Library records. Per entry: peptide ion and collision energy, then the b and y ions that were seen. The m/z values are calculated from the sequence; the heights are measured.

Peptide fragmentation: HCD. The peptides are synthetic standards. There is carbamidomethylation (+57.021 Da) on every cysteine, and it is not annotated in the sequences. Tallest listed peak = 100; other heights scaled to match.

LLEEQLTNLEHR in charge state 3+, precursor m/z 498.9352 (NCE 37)
175.12;52 "y1", 227.18;25 "b2", 312.18;50 "y2"
334.68;2 "y5++", 356.22;4 "b3", 385.20;8 "y6++"
441.22;37 "y3", 441.74;3 "y7++", 485.26;2 "b4"
505.77;2 "y8++", 554.30;34 "y4", 613.32;6 "b5"
668.35;65 "y5", 769.40;100 "y6", 882.48;51 "y7"
1010.54;17 "y8", 1139.58;9 "y9"

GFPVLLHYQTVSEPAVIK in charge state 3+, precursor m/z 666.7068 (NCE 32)
147.11;31 "y1", 205.10;26 "b2", 260.20;40 "y2"
264.18;6 "y5++", 302.15;7 "b3", 359.27;12 "y3"
421.75;3 "y8++", 430.30;2 "y4", 527.36;72 "y5"
627.39;3 "b6", 656.40;10 "y6", 686.37;46 "y12++"
742.91;20 "y13++", 743.43;100 "y7", 799.45;74 "y14++"
842.50;27 "y8", 848.99;31 "y15++", 897.51;81 "y16++"
943.55;42 "y9", 1055.57;5 "b9", 1071.60;19 "y10"
1234.67;27 "y11", 1371.73;13 "y12", 1484.81;3 "y13"

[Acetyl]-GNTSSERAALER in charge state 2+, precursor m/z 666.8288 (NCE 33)
175.12;100 "y1", 214.08;19 "b2", 304.16;8 "y2"
315.13;18 "b3", 358.21;34 "y6++", 402.16;3 "b4"
417.25;8 "y3", 422.74;3 "y7++", 466.25;4 "y8++"
488.28;10 "y4", 509.77;5 "y9++", 559.32;20 "y5"
560.29;7 "y10++", 617.31;3 "y11++", 774.34;7 "b7"
845.37;4 "b8", 916.41;11 "b9", 1018.53;2 "y9"
1029.50;13 "b10", 1158.54;34 "b11"

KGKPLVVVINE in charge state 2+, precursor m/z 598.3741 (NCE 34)
148.06;29 "y1", 186.12;5 "b2", 262.10;98 "y2"
312.22;7 "b6++", 314.22;32 "b3", 361.75;39 "b7++"
375.19;16 "y3", 411.28;32 "b8++", 467.83;4 "b9++"
524.36;13 "b5", 524.85;3 "b10++", 623.42;49 "b6"
722.49;80 "b7", 821.56;100 "b8", 934.64;51 "b9"
1048.69;5 "b10"

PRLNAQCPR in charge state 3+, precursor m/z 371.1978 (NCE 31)
136.59;6 "y2++", 175.12;44 "y1", 184.13;2 "b3++"
216.60;2 "y3++", 241.15;29 "b4++", 254.16;73 "b2"
272.17;92 "y2", 276.67;26 "b5++", 340.70;4 "b6++"
367.25;13 "b3", 432.20;100 "y3", 481.29;92 "b4"
507.77;7 "y8++", 552.33;40 "b5", 560.26;32 "y4"
631.30;10 "y5", 680.38;16 "b6", 745.34;2 "y6"

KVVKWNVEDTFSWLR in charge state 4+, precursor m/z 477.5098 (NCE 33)
175.12;27 "y1", 228.17;7 "b2", 237.64;3 "y3++"
281.16;8 "y4++", 288.20;41 "y2", 327.24;13 "b3"
427.77;3 "b7++", 455.33;2 "b4", 474.28;51 "y3"
492.29;7 "b8++", 549.80;19 "b9++", 561.31;100 "y4"
600.32;10 "b10++", 708.38;7 "y5", 755.46;2 "b6"
854.52;2 "b7", 983.57;2 "b8", 1098.59;1 "b9"

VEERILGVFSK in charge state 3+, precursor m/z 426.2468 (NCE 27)
147.11;5 "y1", 229.12;6 "b2", 234.14;11 "y2"
257.63;2 "b4++", 381.21;9 "y3", 460.29;5 "y8++"
480.28;2 "y4", 514.26;4 "b4", 524.81;54 "y9++"
537.30;14 "y5", 589.33;100 "y10++", 627.35;7 "b5"
650.39;3 "y6", 797.45;9 "b7", 896.52;2 "b8"